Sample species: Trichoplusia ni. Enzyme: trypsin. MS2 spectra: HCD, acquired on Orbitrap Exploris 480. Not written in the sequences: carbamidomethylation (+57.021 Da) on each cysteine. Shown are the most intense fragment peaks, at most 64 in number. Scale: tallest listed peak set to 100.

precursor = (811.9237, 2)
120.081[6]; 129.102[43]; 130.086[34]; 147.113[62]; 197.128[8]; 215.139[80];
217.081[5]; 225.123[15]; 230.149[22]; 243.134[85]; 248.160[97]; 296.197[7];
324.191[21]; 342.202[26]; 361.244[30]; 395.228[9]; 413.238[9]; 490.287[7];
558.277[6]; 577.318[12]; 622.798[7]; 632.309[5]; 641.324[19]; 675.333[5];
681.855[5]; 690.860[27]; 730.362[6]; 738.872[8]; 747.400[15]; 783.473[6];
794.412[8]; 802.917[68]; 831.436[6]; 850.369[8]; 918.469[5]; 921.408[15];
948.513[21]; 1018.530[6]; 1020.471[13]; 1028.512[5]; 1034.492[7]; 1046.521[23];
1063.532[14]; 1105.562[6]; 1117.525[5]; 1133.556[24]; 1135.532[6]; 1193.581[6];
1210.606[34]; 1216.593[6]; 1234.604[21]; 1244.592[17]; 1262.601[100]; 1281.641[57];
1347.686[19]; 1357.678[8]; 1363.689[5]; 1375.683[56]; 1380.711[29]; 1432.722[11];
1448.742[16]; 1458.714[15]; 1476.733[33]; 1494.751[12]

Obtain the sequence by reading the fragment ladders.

The precursor at m/z 811.9237 with charge 2+ has a neutral mass of 1621.833 Da.

For the y series, read from the C-terminus and start from water plus a proton (19.018):
y1 147.113: +128.095 = K
y2 248.160: +101.047 = T
y3 361.244: +113.084 = L/I
y4 490.287: +129.043 = E
y5 577.318: +87.031 = S
y ion 948.513: +371.195 = an unread stretch
y ion 1063.532: +115.019 = D
y ion 1210.606: +147.074 = F
y ion 1281.641: +71.035 = A
y ion 1380.711: +99.070 = V
Gap between the last y ion and the whole peptide (MH+): 242.13 = maybe E + L/I, or K + N; order not shown

b series, N-terminal end first, starting from the mass of a proton (1.007):
b2 243.134: +242.127 = maybe E + L/I, or K + N; order not shown
b3 342.202: +99.068 = V
b4 413.238: +71.036 = A
b6 675.333: +262.095 = maybe D + F, or M + M; order not shown
b7 831.436: +156.103 = R
b8 918.469: +87.033 = S
b9 1046.521: +128.052 = Q
b10 1133.556: +87.035 = S
b11 1262.601: +129.045 = E
b12 1375.683: +113.082 = L/I
b13 1476.733: +101.050 = T
Last b ion to MH+ minus water: 128.10 = K

Sequence with mass gaps: [242.127]VAFDRSQSELTK. L is written for L/I.

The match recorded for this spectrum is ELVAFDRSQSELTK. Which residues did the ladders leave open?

The gap of 242.127 is EL, calculated 242.127.
The whole peptide comes to 1621.831 Da, against 1621.833 measured.

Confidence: high, 99%
Annotated peaks: 147.113 is y1 | 248.160 is y2 | 361.244 is y3 | 490.287 is y4 | 577.318 is y5 | 948.513 is y8 | 1063.532 is y9 | 1210.606 is y10 | 1281.641 is y11 | 641.324 is y11²⁺ | 1380.711 is y12 | 690.860 is y12²⁺ | 747.400 is y13²⁺ | 243.134 is b2 | 342.202 is b3 | 413.238 is b4 | 675.333 is b6 | 831.436 is b7 | 918.469 is b8 | 1046.521 is b9 | 1133.556 is b10 | 1262.601 is b11 | 1375.683 is b12 | 1476.733 is b13 | 738.872 is b13²⁺ | 129.102 is y1-H2O | 130.086 is y1-NH3 | 230.149 is y2-H2O | 1193.581 is y10-NH3 | 1363.689 is y12-NH3 | 681.855 is y12-H2O²⁺ | 225.123 is b2-H2O | 324.191 is b3-H2O | 395.228 is b4-H2O | 1028.512 is b9-H2O | 558.277 is b10-H2O²⁺ | 1244.592 is b11-H2O | 622.798 is b11-H2O²⁺ | 1357.678 is b12-H2O | 1458.714 is b13-H2O | 730.362 is b13-NH3²⁺ | 215.139 is a2 | 1018.530 is a9 | 1105.562 is a10 | 1234.604 is a11 | 1347.686 is a12 | 1448.742 is a13 | 802.917 is parent-H2O²⁺ | 217.081 is internal-SE | 120.081 is immonium F